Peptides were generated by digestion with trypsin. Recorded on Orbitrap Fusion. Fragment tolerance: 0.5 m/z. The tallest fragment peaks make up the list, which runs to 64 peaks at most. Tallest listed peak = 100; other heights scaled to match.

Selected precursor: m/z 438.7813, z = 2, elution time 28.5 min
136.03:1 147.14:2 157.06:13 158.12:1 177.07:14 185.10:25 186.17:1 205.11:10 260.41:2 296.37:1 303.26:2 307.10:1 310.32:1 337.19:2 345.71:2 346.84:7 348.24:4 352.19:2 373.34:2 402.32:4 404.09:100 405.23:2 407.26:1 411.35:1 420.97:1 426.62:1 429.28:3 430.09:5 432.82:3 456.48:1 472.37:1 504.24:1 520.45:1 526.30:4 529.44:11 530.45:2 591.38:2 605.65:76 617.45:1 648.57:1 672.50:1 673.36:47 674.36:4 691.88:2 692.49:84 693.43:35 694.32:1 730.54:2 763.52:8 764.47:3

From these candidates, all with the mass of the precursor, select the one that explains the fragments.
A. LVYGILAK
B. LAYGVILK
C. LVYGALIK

Answer: B
The matched b and y ions number 4 for A, 14 for B and 8 for C.

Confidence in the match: near certain, 99%
Explained peaks: 157.06 = a2+ | 185.10 = b2+ | 260.41 = y2+ | 346.84 = y6++ | 348.24 = b3+ | 373.34 = y3+ | 529.44 = y5+ | 530.45 = y5+ 13C | 692.49 = y6+ | 693.43 = y6+ 13C | 730.54 = b7+ | 763.52 = y7+ | 764.47 = y7+ 13C